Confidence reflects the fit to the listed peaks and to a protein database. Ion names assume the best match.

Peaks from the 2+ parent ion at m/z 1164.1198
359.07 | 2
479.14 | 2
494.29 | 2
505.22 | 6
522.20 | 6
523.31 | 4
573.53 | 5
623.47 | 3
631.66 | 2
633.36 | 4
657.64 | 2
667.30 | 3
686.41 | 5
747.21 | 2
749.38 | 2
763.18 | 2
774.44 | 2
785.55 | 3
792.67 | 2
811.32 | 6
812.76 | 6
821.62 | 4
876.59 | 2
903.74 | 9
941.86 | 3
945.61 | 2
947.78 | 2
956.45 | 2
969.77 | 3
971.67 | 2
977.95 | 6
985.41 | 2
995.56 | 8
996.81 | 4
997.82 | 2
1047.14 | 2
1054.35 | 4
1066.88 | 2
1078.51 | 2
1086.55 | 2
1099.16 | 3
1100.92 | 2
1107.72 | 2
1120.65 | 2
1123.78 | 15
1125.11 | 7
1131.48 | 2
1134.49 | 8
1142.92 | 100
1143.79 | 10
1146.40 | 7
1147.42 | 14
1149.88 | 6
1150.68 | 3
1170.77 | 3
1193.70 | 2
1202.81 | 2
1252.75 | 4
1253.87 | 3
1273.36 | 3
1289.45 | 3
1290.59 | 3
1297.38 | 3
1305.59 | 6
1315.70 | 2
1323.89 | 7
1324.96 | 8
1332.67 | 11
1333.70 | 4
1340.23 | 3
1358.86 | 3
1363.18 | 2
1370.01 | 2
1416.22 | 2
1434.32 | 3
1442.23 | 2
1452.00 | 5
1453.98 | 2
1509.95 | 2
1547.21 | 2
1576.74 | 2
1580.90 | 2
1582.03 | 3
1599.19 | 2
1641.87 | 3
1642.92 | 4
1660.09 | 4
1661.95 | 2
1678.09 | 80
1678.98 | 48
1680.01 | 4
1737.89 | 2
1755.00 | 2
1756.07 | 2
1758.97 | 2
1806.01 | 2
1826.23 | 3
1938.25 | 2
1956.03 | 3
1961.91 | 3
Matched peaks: 573.53 = y5; 686.41 = y6 +I; 785.55 = y7 +V; 995.56 = y9 +PL; 1123.78 = y11 +GA; 1252.75 = y12 +E; 1323.89 = y13 +A; 1452.00 = y14 +Q; 1580.90 = y15 +E; 1678.09 = y16 +P; 1806.01 = y17 +K; 903.74 = y17 2+; 359.07 = b3 +(carb)-SNN; 522.20 = b4 +Y; 1332.67 = b12; 1641.87 = b15 +PLV; 1755.00 = b16 +I; 1660.09 = y16-H2O; 505.22 = b4-NH3; 633.36 = b5-NH3; 1315.70 = b12-NH3; 1737.89 = b16-NH3; 494.29 = a4; 1253.87 = y12 iso1; 1333.70 = b12 iso1; 1642.92 = b15 iso1; 1678.98 = y16 iso1; 1756.07 = b16 iso1
Possible sequences:
1. (carb)-SNNYKPEQAEGAPLVIAEILK - 0.85
2. another sequence or form - 0.15
Mods: carbamylation on the N-terminus
Mass error: +3.5 ppm
Backbone bonds with an ion: 12 of 20
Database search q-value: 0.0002
Order not fixed by the main ion series: S1-N3, G11-A12, P13-L14, A17-K21

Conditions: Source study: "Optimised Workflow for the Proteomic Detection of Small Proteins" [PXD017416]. organism=Bacillus subtilis subsp. subtilis str. 168. Cells sonicated; optional small-protein enrichment on 8.5 nm pore styrene-divinylbenzene resin; TCEP/iodoacetamide; digestion with trypsin, Lys-C or Arg-C (RapiGest in main experiment); C18 tips; nanoLC C18 20 cm; top20 CID on Orbitrap Elite or top10 HCD on Q Exactive. The sample: strain: 168 trp+; material: cells; extract: Lys-C digest; method: LTQ Orbitrap Elite, CID. Digestion: trypsin. Fragmentation technique: CID. The fragment scans are low resolution (about ±0.5 m/z).